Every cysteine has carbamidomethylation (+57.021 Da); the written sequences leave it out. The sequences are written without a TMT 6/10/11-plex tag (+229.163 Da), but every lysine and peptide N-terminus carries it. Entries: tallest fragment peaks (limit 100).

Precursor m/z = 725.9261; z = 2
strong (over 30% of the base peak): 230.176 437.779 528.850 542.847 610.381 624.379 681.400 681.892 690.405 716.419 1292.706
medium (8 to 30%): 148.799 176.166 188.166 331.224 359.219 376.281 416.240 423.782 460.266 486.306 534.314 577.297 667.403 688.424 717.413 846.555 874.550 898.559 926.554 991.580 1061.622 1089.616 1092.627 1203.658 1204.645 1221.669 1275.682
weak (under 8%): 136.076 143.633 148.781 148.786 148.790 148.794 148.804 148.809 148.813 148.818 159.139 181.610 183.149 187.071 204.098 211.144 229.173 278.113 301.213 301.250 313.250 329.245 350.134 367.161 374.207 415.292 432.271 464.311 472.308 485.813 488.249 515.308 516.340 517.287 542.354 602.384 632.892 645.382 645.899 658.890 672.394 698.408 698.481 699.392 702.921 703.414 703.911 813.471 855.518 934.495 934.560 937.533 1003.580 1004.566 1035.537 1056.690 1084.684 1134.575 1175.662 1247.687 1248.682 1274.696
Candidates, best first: {"ETGKPIYNA": "confident"}
Mods: only the fixed ones; Elemental formula: C60[13C]8H109N13[15N]2O19; Calculated monoisotopic mass: 1449.8233 Da; Bond coverage: 8 of 8; Taxon: Escherichia coli; Observed mass: 1449.838 Da; Cleavage: one end was not made by the enzyme
Assignments: 136.08 is imm Y, 187.07 is y2-NH3, 204.10 is y2, 331.22 is a1, 350.13 is y3-NH3, 359.22 is b1, 367.16 is y3, 432.27 is a2, 437.78 is b4++, 460.27 is b2, 486.31 is b5++, 516.34 is int(TGK), 517.29 is b3, 542.85 is b6++, 577.30 is y5, 624.38 is b7++, 672.39 is b8-H2O++, 681.40 is b8++, 717.41 is precursor-NH3++, 846.56 is a4, 874.55 is b4, 934.56 is y6, 991.58 is y7, 1056.69 is a6, 1084.68 is b6, 1092.63 is y8

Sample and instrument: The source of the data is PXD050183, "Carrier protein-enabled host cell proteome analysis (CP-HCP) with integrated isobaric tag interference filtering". The sample comes from Escherichia coli. Sample conditions: strain: DH5-alpha; material: cell lysate digest; medium: LB broth. Cleavage enzyme: trypsin. The measurements used Orbitrap Fusion as the mass spectrometer and HCD for fragmentation.